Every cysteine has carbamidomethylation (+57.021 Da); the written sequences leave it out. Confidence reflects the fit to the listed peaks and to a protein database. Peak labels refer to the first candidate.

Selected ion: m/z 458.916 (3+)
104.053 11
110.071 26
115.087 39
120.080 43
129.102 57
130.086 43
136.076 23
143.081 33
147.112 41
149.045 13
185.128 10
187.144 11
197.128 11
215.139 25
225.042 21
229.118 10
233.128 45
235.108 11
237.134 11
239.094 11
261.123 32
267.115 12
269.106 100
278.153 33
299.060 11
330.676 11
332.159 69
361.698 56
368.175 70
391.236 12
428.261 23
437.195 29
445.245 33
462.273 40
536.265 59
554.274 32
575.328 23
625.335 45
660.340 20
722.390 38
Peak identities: imm(M) (104.053); imm(H) (110.071); y(1)-18 (129.102); y(1)-17 (130.086); imm(Y) (136.076); y(1) (147.112); int. AL (185.128); int. VP (197.128); int. YA (235.108); int. HV (237.134); y(2)-17 (261.123); b(2) (269.106); y(2) (278.153); int. PYA (332.159); y(6)(2+) (361.698); b(3) (368.175); y(3) (391.236); y(4)-17 (445.245); y(4) (462.273); b(5)-18 (536.265); b(5) (554.274); y(5) (625.335); y(6) (722.390)
Possible peptides: {"MHVVSVPYALMK": "99%"}
Formula: C63H103N15O15S2
Calculated mass: 1373.7199 Da
Cleavages seen: 9 of 11
From protein: Disco-interacting protein 2 homolog A (DIP2A, Q14689)
Position in protein: 575-586
Species: Homo sapiens
Neutral mass: 1373.726 Da
Order not shown by the fragments: M1-H2, V4-S5

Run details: Species sampled: Homo sapiens. Experimental condition: material: cultured cells; fraction: HILIC fraction 10. Proteins were digested with trypsin. Fragment ions were generated by HCD.